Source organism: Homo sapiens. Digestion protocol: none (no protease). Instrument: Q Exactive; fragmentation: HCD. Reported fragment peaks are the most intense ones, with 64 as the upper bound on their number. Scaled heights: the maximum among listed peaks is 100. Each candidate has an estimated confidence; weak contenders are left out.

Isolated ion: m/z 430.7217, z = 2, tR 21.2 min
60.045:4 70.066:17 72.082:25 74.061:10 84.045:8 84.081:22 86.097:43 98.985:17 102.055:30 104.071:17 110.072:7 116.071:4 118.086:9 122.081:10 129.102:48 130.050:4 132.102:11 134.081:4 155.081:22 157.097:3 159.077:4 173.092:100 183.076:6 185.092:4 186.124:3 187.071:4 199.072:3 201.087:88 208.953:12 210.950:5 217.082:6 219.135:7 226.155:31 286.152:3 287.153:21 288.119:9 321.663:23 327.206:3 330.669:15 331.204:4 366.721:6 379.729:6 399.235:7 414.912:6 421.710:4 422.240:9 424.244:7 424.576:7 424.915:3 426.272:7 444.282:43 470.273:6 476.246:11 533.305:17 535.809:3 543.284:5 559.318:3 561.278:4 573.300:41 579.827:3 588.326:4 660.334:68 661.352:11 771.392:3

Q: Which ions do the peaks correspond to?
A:
P immonium	70.066
V immonium	72.082
T immonium	74.061
E-H2O immonium	84.045
K-NH3 immonium	84.081
E immonium	102.055
y1	118.086
a2	173.092
b2-H2O	183.076
b2	201.087
y2	219.135
b6 2+	321.663
internal PKT	327.206
y4-H2O	426.272
y4	444.282
y7-H2O	771.392

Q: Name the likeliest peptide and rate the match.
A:
1. AETDPKTV 85%
2. ESAEPKTV 15%